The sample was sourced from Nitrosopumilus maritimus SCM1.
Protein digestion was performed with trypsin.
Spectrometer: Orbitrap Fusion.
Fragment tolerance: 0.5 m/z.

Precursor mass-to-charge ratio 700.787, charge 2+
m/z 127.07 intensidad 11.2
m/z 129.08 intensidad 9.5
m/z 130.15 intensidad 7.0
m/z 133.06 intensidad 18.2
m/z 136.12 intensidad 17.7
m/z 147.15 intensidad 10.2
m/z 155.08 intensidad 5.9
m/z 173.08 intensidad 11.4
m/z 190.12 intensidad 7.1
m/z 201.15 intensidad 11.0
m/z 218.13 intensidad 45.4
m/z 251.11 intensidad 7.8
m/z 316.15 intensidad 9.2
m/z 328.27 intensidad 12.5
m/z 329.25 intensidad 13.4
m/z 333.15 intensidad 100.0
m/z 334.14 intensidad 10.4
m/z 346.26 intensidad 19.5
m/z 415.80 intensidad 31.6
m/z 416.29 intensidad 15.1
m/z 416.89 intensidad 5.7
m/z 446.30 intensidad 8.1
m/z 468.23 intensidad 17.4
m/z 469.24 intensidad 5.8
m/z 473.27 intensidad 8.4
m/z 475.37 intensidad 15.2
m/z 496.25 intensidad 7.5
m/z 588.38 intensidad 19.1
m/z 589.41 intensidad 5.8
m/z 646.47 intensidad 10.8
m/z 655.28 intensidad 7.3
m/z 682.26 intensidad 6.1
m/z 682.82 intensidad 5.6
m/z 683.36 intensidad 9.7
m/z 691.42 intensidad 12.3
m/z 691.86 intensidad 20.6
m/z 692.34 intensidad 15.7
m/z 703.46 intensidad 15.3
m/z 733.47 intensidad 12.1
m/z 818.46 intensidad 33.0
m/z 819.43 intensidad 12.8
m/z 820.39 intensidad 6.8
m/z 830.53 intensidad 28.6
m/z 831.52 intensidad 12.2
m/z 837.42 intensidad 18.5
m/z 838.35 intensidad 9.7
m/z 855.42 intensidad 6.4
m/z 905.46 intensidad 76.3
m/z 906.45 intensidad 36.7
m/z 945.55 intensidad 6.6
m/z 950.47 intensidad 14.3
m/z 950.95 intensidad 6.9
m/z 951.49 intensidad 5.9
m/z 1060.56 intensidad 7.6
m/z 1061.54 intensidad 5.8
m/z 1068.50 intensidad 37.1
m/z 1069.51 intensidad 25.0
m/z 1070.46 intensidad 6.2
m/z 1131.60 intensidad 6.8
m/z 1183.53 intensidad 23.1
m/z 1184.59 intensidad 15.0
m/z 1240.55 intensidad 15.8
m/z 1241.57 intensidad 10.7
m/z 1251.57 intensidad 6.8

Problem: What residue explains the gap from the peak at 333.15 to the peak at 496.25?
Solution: They sit 163.10 apart, and that matches tyrosine (Y) (residue mass 163.06).

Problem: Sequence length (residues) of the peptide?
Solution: A total of 12 residues.

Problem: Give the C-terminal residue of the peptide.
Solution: The residue is lysine (K).

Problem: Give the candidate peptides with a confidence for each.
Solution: C[+57.0215]GDYSDDLEQAK, probability 0.99

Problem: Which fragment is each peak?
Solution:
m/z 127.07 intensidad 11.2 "unassigned"
m/z 129.08 intensidad 9.5 "y1-H2O"
m/z 130.15 intensidad 7.0 "unassigned"
m/z 133.06 intensidad 18.2 "a1"
m/z 136.12 intensidad 17.7 "immonium Y"
m/z 147.15 intensidad 10.2 "y1"
m/z 155.08 intensidad 5.9 "unassigned"
m/z 173.08 intensidad 11.4 "unassigned"
m/z 190.12 intensidad 7.1 "a2"
m/z 201.15 intensidad 11.0 "y2-NH3"
m/z 218.13 intensidad 45.4 "b2 or y2"
m/z 251.11 intensidad 7.8 "unassigned"
m/z 316.15 intensidad 9.2 "b3-NH3"
m/z 328.27 intensidad 12.5 "y3-H2O"
m/z 329.25 intensidad 13.4 "y3-NH3"
m/z 333.15 intensidad 100.0 "b3"
m/z 334.14 intensidad 10.4 "unassigned"
m/z 346.26 intensidad 19.5 "y3"
m/z 415.80 intensidad 31.6 "unassigned"
m/z 416.29 intensidad 15.1 "unassigned"
m/z 416.89 intensidad 5.7 "unassigned"
m/z 446.30 intensidad 8.1 "unassigned"
m/z 468.23 intensidad 17.4 "a4"
m/z 469.24 intensidad 5.8 "unassigned"
m/z 473.27 intensidad 8.4 "unassigned"
m/z 475.37 intensidad 15.2 "y4"
m/z 496.25 intensidad 7.5 "b4"
m/z 588.38 intensidad 19.1 "y5"
m/z 589.41 intensidad 5.8 "y5+i"
m/z 646.47 intensidad 10.8 "unassigned"
m/z 655.28 intensidad 7.3 "unassigned"
m/z 682.26 intensidad 6.1 "unassigned"
m/z 682.82 intensidad 5.6 "unassigned"
m/z 683.36 intensidad 9.7 "unassigned"
m/z 691.42 intensidad 12.3 "unassigned"
m/z 691.86 intensidad 20.6 "precursor-H2O^2"
m/z 692.34 intensidad 15.7 "unassigned"
m/z 703.46 intensidad 15.3 "y6"
m/z 733.47 intensidad 12.1 "unassigned"
m/z 818.46 intensidad 33.0 "y7"
m/z 819.43 intensidad 12.8 "y7+i"
m/z 820.39 intensidad 6.8 "unassigned"
m/z 830.53 intensidad 28.6 "unassigned"
m/z 831.52 intensidad 12.2 "unassigned"
m/z 837.42 intensidad 18.5 "unassigned"
m/z 838.35 intensidad 9.7 "unassigned"
m/z 855.42 intensidad 6.4 "unassigned"
m/z 905.46 intensidad 76.3 "y8"
m/z 906.45 intensidad 36.7 "y8+i"
m/z 945.55 intensidad 6.6 "unassigned"
m/z 950.47 intensidad 14.3 "unassigned"
m/z 950.95 intensidad 6.9 "unassigned"
m/z 951.49 intensidad 5.9 "unassigned"
m/z 1060.56 intensidad 7.6 "unassigned"
m/z 1061.54 intensidad 5.8 "unassigned"
m/z 1068.50 intensidad 37.1 "y9"
m/z 1069.51 intensidad 25.0 "y9+i"
m/z 1070.46 intensidad 6.2 "unassigned"
m/z 1131.60 intensidad 6.8 "unassigned"
m/z 1183.53 intensidad 23.1 "y10"
m/z 1184.59 intensidad 15.0 "y10+i"
m/z 1240.55 intensidad 15.8 "y11"
m/z 1241.57 intensidad 10.7 "y11+i"
m/z 1251.57 intensidad 6.8 "unassigned"